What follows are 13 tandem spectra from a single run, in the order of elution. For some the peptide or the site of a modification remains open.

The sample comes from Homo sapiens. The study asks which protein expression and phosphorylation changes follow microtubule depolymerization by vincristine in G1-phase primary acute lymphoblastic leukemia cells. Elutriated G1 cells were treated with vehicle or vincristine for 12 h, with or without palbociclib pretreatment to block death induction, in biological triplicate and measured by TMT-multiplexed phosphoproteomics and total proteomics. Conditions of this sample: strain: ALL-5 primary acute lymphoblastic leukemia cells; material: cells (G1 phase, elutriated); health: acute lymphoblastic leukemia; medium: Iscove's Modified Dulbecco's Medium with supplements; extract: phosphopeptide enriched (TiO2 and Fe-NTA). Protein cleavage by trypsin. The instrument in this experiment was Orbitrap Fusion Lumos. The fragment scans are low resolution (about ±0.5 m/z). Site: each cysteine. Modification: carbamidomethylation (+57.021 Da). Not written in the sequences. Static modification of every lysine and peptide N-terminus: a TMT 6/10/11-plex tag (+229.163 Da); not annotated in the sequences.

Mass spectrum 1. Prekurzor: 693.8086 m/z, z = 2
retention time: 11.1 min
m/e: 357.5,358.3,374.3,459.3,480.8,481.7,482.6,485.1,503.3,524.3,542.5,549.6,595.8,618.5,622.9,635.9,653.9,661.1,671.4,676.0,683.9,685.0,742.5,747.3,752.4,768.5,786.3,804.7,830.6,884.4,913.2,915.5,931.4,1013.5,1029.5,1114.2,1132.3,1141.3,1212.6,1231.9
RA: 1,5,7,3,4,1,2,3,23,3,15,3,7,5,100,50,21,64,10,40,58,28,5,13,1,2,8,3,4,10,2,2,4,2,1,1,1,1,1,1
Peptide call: QTT(ph)EDEQAR - 0.95
Calculated monoisotopic mass: 1385.6027 Da | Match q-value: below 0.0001 | Protein: Poly(ADP-ribose) glycohydrolase (PARG, Q86W56) | Residues: 221-229 | Observed mass: 1385.603 Da
Fragment annotation:
374.3	y3+ +QAR
503.3	y4+ +E
618.5	y5+ +D
747.3	y6+ +E
358.3	b1+ +Q
459.3	b2+ +T
884.4	b5+ +T(ph)ED
1212.6	b8+ +EQA
485.1	y4-H2O+
931.4	y8-H3PO4+
542.5	b3-H3PO4+
671.4	b4-H3PO4+
786.3	b5-H3PO4+
915.5	b6-H3PO4+

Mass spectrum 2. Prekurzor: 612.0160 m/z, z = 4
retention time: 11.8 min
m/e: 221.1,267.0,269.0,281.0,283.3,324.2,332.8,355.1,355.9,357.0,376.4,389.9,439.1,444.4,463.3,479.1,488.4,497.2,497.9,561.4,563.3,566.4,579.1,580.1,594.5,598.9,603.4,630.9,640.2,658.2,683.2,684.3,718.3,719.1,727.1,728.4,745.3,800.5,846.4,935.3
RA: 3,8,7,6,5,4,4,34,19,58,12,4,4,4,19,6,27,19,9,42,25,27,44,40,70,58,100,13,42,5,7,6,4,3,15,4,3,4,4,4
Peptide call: M(ox)S(ph)GGSTM(ox)SSGGGNTNNSNSK - 0.80; M(ox)SGGS(ph)TM(ox)SSGGGNTNNSNSK - 0.10
The peaks do not settle the modification site.
Protein: LIM domain-binding protein 1 (LDB1, Q86U70) | Residues: 301-320 | Observed mass: 2444.035 Da
Fragment annotation (top candidate):
376.4	y1+ +K
463.3	y2+ +S
332.8	y4++ +SN
389.9	y5++ +N
683.2	y12++
800.5	y14++ +M(ox)S
658.2	b4+
745.3	b5+ +S
846.4	b6+ +T
630.9	y11-H2O++
728.4	b14-H3PO4++
497.2	y7++ or b7++
640.2	y11++ or b4-H2O+
727.1	y13++ or b13++

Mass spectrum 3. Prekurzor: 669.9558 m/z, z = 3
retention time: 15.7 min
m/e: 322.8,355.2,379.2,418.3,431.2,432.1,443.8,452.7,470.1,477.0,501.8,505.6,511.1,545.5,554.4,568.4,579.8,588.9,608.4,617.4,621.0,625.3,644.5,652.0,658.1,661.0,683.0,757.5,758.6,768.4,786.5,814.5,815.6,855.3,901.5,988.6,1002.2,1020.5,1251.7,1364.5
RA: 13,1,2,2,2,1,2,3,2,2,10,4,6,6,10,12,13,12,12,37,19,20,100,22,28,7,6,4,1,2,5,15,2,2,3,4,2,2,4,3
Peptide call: SNS(ph)TSSM(ox)SSGLPEQDR - 0.60; SNSTS(ph)SM(ox)SSGLPEQDR - 0.15; SNST(ph)SSM(ox)SSGLPEQDR - 0.10; S(ph)NSTSSM(ox)SSGLPEQDR - 0.10
The peaks do not settle the modification site.
Protein: Tyrosine-protein kinase ABL2 (ABL2, P42684) | Residues: 781-796 | Observed mass: 2006.846 Da
Fragment annotation (top candidate):
418.3	y3+ +QDR
644.5	y5+ +PE
322.8	y5++
757.5	y6+ +L
814.5	y7+ +G
901.5	y8+ +S
988.6	y9+ +S
568.4	y10++ +M(ox)
786.5	b5+
1020.5	b7+ +SM(ox)
554.4	b8++ +S
1251.7	b10+ +SG
1364.5	b11+ +L
768.4	b5-H2O+
505.6	b8-H3PO4++
545.5	b8-H2O++
588.9	b9-H2O++
617.4	b10-H2O++
758.6	y6+ 13C
815.6	y7+ 13C

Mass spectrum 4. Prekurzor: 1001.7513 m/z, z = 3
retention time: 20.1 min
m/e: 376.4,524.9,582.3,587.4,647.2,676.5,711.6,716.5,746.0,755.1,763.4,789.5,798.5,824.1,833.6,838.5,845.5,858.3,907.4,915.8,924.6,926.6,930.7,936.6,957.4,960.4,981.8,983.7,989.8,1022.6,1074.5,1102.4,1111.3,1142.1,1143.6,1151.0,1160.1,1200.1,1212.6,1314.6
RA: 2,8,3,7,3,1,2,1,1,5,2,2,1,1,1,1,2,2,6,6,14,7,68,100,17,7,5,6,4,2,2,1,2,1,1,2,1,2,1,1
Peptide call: ELDEEDNSS(ph)S(ph)SEEDRESTAQK - 0.25; ELDEEDNS(ph)SS(ph)SEEDRESTAQK - 0.20; ELDEEDNSS(ph)SS(ph)EEDRESTAQK - 0.15; ELDEEDNS(ph)SSS(ph)EEDRESTAQK - 0.15
The peaks do not settle the modification site.
Observed mass: 3002.232 Da
Fragment annotation (top candidate):
763.4	y5+
524.9	y7++ +RE
647.2	y9++ +ED
755.1	y11++ +SE
587.4	b3+ +ELD
845.5	b5+ +EE
960.4	b6+ +D
1074.5	b7+ +N
789.5	y12-H3PO4++

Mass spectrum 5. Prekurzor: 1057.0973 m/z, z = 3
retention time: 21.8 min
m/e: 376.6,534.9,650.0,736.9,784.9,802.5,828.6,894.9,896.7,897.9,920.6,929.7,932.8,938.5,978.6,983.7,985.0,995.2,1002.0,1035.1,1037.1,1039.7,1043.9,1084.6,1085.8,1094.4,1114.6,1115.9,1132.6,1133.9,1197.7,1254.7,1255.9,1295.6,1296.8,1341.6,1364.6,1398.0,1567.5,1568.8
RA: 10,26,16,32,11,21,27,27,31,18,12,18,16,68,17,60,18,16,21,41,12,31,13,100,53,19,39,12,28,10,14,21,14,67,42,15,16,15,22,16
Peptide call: ASDS(ph)M(ox)DSLYSGQSSSSGITSCSDGTSNR - 0.25; AS(ph)DSM(ox)DSLYSGQSSSSGITSCSDGTSNR - 0.25; ASDSM(ox)DS(ph)LYSGQSSSSGITSCSDGTSNR - 0.20; ASDSM(ox)DSLY(ph)SGQSSSSGITSCSDGTSNR - 0.05
The peaks do not settle the modification site.
Observed mass: 3168.270 Da
Fragment annotation (top candidate):
376.6	y3+ +SNR
896.7	y8+
983.7	y9+ +S
1084.6	y10+ +T
1197.7	y11+ +I
1254.7	y12+ +G
1132.6	b8+
1295.6	b9+ +Y
1043.9	b18++
1094.4	b19++ +T
1398.0	b25++
1114.6	b8-H2O+
1364.6	b10-H2O+
1341.6	y13+ or b11-H3PO4+
897.9	y8+ 13C
1085.8	y10+ 13C

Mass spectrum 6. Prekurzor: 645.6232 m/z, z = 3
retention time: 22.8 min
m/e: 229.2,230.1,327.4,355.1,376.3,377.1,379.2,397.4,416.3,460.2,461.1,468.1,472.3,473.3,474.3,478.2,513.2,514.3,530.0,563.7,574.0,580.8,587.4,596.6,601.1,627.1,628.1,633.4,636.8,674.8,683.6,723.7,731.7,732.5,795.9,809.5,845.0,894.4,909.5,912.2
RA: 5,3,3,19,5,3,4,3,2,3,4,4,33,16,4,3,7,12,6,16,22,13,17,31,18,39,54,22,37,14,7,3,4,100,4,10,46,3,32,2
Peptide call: NKSS(ph)S(ph)PEDPGAEV - 0.45; NKS(ph)SS(ph)PEDPGAEV - 0.45
The peaks do not settle the modification site.
Protein: U5 small nuclear ribonucleoprotein TSSC4 (TSSC4, Q9Y5U2) | Residues: 317-329 | Observed mass: 1933.848 Da
Fragment annotation (top candidate):
472.3	y5+
587.4	y6+ +D
674.8	b7++
732.5	b8++ +D
809.5	b10++ +PG
845.0	b11++ +A
909.5	b12++ +E
229.2	y2-H2O+
601.1	b6-H2O++
795.9	b11-H3PO4++

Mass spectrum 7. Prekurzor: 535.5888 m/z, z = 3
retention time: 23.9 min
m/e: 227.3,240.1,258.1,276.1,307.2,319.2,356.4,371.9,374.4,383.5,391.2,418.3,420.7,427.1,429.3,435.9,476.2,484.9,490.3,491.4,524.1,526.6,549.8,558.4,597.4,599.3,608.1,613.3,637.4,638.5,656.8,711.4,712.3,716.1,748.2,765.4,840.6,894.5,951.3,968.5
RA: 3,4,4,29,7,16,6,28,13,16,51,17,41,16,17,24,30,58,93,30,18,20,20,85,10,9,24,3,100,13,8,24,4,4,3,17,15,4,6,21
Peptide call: S(ph)SINEQFVDTR - 0.50; SS(ph)INEQFVDTR - 0.50
The peaks do not settle the modification site.
Protein: FERM domain-containing protein 4B (FRMD4B, Q9Y2L6) | Residues: 627-637 | Observed mass: 1603.745 Da
Fragment annotation (top candidate):
276.1	y2+ +TR
391.2	y3+ +D
490.3	y4+ +V
637.4	y5+ +F
319.2	y5++
765.4	y6+ +Q
383.5	y6++
894.5	y7+ +E
597.4	b3+ +S(ph)SI
711.4	b4+ +N
356.4	b4++
840.6	b5+ +E
420.7	b5++
968.5	b6+ +Q
484.9	b6++
558.4	b7++ +F
608.1	b8++ +V
716.1	b10++ +DT
258.1	y2-H2O+
374.4	y6-H2O++
613.3	b4-H3PO4+
307.2	b4-H3PO4++
371.9	b5-H3PO4++
435.9	b6-H3PO4++
491.4	y4+ 13C
638.5	y5+ 13C
712.3	b4+ 13C

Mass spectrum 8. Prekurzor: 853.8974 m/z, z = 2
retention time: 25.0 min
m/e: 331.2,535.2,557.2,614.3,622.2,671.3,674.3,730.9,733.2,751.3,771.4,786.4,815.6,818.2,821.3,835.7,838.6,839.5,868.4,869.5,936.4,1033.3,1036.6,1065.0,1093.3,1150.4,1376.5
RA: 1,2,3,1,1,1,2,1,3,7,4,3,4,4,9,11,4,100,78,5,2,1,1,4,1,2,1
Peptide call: TPEGGPAPPPY(ph)SEV - 0.85; TPEGGPAPPPYS(ph)EV - 0.15
The peaks do not settle the modification site.
Calculated monoisotopic mass: 1705.7803 Da | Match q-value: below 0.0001 | Protein: Lysosomal-associated transmembrane protein 5 (LAPTM5, Q13571) | Residues: 249-262 | Observed mass: 1705.780 Da
Fragment annotation (top candidate):
674.3	y5+
771.4	y6+ +P
868.4	y7+ +P
331.2	b1+ +T
557.2	b3+ +PE
614.3	b4+ +G
671.3	b5+ +G
839.5	b7+ +PA
936.4	b8+ +P
751.3	b6-NH3+
821.3	b7-H2O+
869.5	y7+ 13C

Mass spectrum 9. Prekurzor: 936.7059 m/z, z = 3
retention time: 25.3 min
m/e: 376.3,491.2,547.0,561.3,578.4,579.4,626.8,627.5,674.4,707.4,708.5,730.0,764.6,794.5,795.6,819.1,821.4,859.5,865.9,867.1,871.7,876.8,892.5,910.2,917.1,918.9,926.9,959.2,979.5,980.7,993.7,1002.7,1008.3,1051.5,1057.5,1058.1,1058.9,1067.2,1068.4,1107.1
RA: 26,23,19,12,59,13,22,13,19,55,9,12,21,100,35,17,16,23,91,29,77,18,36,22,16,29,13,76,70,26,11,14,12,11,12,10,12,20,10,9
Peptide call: DSELS(ph)DTDS(ph)GCCLGQSESDK - 0.65; DSELSDT(ph)DS(ph)GCCLGQSESDK - 0.15; DSELS(ph)DT(ph)DSGCCLGQSESDK - 0.10
The peaks do not settle the modification site.
Protein: E3 ubiquitin-protein ligase UHRF1 (UHRF1, Q96T88) | Residues: 87-106 | Observed mass: 2807.096 Da
Fragment annotation (top candidate):
376.3	y1+ +K
491.2	y2+ +D
578.4	y3+ +S
707.4	y4+ +E
794.5	y5+ +S
979.5	y7+ +GQ
547.0	y8++ +L
626.8	y9++ +C
819.1	y12++ +S(ph)GC
876.8	y13++ +D
926.9	y14++ +T
561.3	b3+ +DSE
674.4	b4+ +L
1057.5	b7+ +S(ph)DT
1051.5	b16++
1058.9	y16-H2O++
730.0	b11-H3PO4++
959.2	b15-H3PO4++
1002.7	b16-H3PO4++
1067.2	b17-H3PO4++
1107.1	b17-H2O++
579.4	y3+ 13C
708.5	y4+ 13C
795.6	y5+ 13C
980.7	y7+ 13C

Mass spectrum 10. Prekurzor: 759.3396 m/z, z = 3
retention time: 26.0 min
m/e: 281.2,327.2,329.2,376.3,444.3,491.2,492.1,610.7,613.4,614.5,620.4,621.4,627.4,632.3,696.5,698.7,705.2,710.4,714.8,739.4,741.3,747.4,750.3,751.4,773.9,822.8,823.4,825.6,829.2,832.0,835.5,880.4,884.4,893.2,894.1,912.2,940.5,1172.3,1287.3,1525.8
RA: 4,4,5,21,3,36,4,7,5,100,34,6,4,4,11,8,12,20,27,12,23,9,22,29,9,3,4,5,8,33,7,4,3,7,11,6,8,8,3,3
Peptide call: VDGIPNDS(ph)SDSEMEDK - 0.40; VDGIPNDSS(ph)DSEMEDK - 0.40; VDGIPNDSSDS(ph)EMEDK - 0.20
The peaks do not settle the modification site.
Protein: 3'-5' RNA helicase YTHDC2 (YTHDC2, Q9H6S0) | Residues: 1082-1097 | Observed mass: 2274.997 Da
Fragment annotation (top candidate):
376.3	y1+ +K
491.2	y2+ +D
620.4	y3+ +E
751.4	y4+ +M
880.4	y5+ +E
832.0	y12++
329.2	b1+ +V
444.3	b2+ +D
614.5	b4+ +GI
825.6	b6+ +PN
940.5	b7+ +D
698.7	b11++
1525.8	b12+ +E
822.8	y12-H2O++
714.8	b12-H3PO4++
884.4	b14-H2O++
492.1	y2+ 13C
621.4	y3+ 13C

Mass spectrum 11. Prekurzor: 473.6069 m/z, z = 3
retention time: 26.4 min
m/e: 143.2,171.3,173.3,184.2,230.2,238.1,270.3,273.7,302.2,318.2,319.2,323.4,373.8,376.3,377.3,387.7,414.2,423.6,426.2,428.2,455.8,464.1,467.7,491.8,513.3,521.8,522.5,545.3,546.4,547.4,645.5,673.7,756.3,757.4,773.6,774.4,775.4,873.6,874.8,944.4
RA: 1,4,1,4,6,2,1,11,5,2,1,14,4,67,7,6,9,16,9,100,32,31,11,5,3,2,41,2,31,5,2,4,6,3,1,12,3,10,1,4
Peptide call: Y(ph)SLTVAVK - 0.70; YS(ph)LTVAVK - 0.25
The peaks do not settle the modification site.
Observed mass: 1417.799 Da
Fragment annotation (top candidate):
376.3	y1+ +K
546.4	y3+ +AV
273.7	y3++
323.4	y4++ +V
373.8	y5++ +T
774.4	b4+
387.7	b4++
873.6	b5+ +V
944.4	b6+ +A
522.5	b7++ +V
756.3	b4-H2O+
428.2	b5-H2O++
464.1	b6-H2O++
513.3	b7-H2O++
467.7	precursor-H2O+++
377.3	y1+ 13C
547.4	y3+ 13C
757.4	b4-H2O+ 13C
775.4	b4+ 13C

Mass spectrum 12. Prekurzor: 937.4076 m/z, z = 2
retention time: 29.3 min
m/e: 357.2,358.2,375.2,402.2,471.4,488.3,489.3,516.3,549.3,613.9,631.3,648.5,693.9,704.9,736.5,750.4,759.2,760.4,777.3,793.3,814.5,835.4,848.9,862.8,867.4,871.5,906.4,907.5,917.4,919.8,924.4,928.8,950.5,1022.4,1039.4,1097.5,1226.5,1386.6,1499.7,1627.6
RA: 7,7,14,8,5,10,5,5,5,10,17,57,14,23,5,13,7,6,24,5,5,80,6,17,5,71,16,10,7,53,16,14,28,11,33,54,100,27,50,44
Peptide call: VCCSVDFECLQNN - 0.99
Calculated monoisotopic mass: 1872.8007 Da | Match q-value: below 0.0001 | Protein: Protein kinase C-binding protein NELL1 (NELL1, Q92832) | Residues: 798-810 | Observed mass: 1872.801 Da
Fragment annotation:
375.2	y3+ +QNN
488.3	y4+ +L
777.3	y6+ +EC
924.4	y7+ +F
1039.4	y8+ +D
736.5	b4+
835.4	b5+ +V
950.5	b6+ +D
1097.5	b7+ +F
1226.5	b8+ +E
1386.6	b9+ +C
1499.7	b10+ +L
1627.6	b11+ +Q
357.2	y3-H2O+
759.2	y6-H2O+
906.4	y7-H2O+
1022.4	y8-NH3+
471.4	b2-H2O+
631.3	b3-H2O+ or y5-NH3+
907.5	y7-H2O+ 13C

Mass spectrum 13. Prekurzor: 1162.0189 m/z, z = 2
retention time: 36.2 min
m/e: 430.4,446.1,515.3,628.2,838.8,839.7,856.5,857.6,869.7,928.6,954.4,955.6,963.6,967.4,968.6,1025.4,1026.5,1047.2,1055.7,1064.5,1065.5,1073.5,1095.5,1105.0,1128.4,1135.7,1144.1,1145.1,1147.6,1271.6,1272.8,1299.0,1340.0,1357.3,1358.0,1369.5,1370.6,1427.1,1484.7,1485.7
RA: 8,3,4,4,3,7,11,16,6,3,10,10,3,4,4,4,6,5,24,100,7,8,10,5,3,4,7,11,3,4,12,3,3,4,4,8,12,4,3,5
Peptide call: SES(ph)LIDASEDS(ph)QLEAAIR - 0.75; S(ph)ESLIDASEDS(ph)QLEAAIR - 0.10
The peaks do not settle the modification site.
Protein: UBX domain-containing protein 7 (UBXN7, O94888) | Residues: 278-295 | Observed mass: 2322.023 Da
Fragment annotation (top candidate):
430.4	y4+
967.4	y8+
1369.5	y12+
1484.7	y13+ +D
446.1	b2+ +SE
954.4	b6+
1025.4	b7+ +A
869.7	y8-H3PO4+
1064.5	y9-H2O+
1271.6	y12-H3PO4+
515.3	b3-H3PO4+
628.2	b4-H3PO4+
856.5	b6-H3PO4+
1095.5	b8-NH3+